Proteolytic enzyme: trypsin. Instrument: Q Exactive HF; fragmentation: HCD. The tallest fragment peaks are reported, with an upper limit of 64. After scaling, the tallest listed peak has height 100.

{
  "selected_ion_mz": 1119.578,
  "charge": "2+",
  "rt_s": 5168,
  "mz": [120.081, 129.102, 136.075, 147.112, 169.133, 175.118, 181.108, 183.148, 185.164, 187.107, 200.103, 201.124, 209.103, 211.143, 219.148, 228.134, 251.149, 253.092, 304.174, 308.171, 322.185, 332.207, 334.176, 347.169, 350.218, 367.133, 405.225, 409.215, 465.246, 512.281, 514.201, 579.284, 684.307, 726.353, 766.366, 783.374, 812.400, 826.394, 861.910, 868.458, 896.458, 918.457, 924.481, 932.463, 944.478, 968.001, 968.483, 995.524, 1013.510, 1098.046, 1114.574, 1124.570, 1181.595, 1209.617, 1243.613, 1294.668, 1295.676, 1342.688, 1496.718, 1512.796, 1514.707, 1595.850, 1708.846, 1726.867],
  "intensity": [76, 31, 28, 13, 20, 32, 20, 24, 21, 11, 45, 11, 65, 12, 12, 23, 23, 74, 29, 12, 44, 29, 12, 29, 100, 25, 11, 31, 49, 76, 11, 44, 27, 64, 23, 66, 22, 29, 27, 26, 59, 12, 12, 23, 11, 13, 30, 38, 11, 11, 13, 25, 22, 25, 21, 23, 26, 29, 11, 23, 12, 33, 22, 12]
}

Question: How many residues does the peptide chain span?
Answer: Number of residues: 21.

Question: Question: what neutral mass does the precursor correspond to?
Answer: 2237.141 Da; that is (m/z − 1.00728) times 2.

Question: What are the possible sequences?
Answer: VIHDNFGIVEGLMTTVHAITA 99%

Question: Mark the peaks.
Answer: 120.081 [Imm-F]; 181.108 [int. HA-CO]; 185.164 [a2]; 201.124 [int. TV]; 209.103 [int. HA]; 251.149 [int. IH]; 253.092 [int. HD]; 308.171 [int. VHA]; 322.185 [int. HAI]; 332.207 [b3-H2O]; 350.218 [b3]; 367.133 [int. HDN]; 409.215 [int. TVHA]; 465.246 [b4]; 512.281 [y5]; 514.201 [int. HDNF]; 579.284 [b5]; 726.353 [b6]; 783.374 [b7]; 868.458 [a8]; 896.458 [b8]; 932.463 [b17^2+]; 944.478 [y9]; 968.001 [b18^2+]; 995.524 [b9]; 1013.510 [y19^2+]; 1114.574 [y11]; 1124.570 [b10]; 1181.595 [b11]; 1243.613 [y12]; 1294.668 [b12]; 1295.676 [b12 13C]; 1342.688 [y13]; 1512.796 [y15]; 1708.846 [b16-H2O]; 1726.867 [b16]

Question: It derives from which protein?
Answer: Glyceraldehyde-3-phosphate dehydrogenase (Gapdh, P16858), residues 161 to 181; the same sequence is also encoded elsewhere (other genes: 3).

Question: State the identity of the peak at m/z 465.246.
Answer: The m/z 465.246 peak is b4, meaning the first 4 residues (VIHD), charge 1+.